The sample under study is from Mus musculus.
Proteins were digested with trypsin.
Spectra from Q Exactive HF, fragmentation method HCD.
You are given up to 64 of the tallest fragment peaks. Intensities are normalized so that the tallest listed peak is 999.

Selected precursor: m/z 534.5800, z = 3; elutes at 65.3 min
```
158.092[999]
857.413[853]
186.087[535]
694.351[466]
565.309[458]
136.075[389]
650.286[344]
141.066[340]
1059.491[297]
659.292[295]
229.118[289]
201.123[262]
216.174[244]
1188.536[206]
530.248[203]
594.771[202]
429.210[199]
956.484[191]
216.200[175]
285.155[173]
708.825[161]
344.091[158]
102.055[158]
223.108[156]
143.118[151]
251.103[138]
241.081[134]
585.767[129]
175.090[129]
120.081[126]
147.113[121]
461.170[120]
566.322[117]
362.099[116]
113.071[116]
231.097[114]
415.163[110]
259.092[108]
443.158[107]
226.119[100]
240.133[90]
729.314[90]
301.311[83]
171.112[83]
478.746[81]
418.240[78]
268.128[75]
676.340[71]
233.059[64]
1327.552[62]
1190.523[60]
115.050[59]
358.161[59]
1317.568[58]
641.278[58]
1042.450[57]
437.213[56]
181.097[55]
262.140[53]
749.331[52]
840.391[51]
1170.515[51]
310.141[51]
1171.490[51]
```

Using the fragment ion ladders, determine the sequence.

The neutral mass calculated from the precursor m/z 534.5800 and charge 3+ is 1600.718 Da.

The y ions, taken from the C-terminus, build up from water plus a proton (19.018):
y1 147.113: +128.095 = K
y2 262.140: +115.027 = D
y3 418.240: +156.100 = R
y4 565.309: +147.069 = F
y5 694.351: +129.042 = E
y6 857.413: +163.062 = Y
y7 956.484: +99.071 = V
y8 1059.491: +103.007 = C
y9 1188.536: +129.045 = E
y10 1317.568: +129.032 = E
Taking the last y ion from MH+ leaves 284.16 = a gap, perhaps Q + R

b ladder from the N-terminus, baseline proton = 1.007:
b2 186.087: +185.080 = a gap, perhaps A + N, or G + Q
b3 285.155: +99.068 = V

What the steps support is [gap 185.080]VEECVYEFRDK; they leave the rest open.

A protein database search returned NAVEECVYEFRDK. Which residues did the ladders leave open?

NA weighs 185.080, for the gap of 185.080.
Total: 1600.719 Da calculated, 1600.718 Da from the precursor.

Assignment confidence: very strong
What each peak is:
m/z 147.113: y1
m/z 262.140: y2
m/z 418.240: y3
m/z 565.309: y4
m/z 694.351: y5
m/z 857.413: y6
m/z 429.210: y6^2
m/z 956.484: y7
m/z 478.746: y7^2
m/z 1059.491: y8
m/z 530.248: y8^2
m/z 1188.536: y9
m/z 594.771: y9^2
m/z 1317.568: y10
m/z 659.292: y10^2
m/z 708.825: y11^2
m/z 186.087: b2
m/z 285.155: b3
m/z 676.340: y5-H2O
m/z 840.391: y6-NH3
m/z 1170.515: y9-H2O
m/z 585.767: y9-H2O^2
m/z 650.286: y10-H2O^2
m/z 268.128: b3-NH3
m/z 158.092: a2
m/z 143.118: int(AV-CO)
m/z 171.112: int(AV)
m/z 201.123: int(VE-CO)
m/z 229.118: int(VE)
m/z 231.097: int(EE-CO)
m/z 233.059: int(EC)
m/z 241.081: int(EE-H2O)
m/z 259.092: int(EE)
m/z 344.091: int(EEC-H2O)
m/z 358.161: int(VEE)
m/z 362.099: int(EEC)
m/z 461.170: int(VEEC)
m/z 102.055: E immonium
m/z 120.081: F immonium
m/z 136.075: Y immonium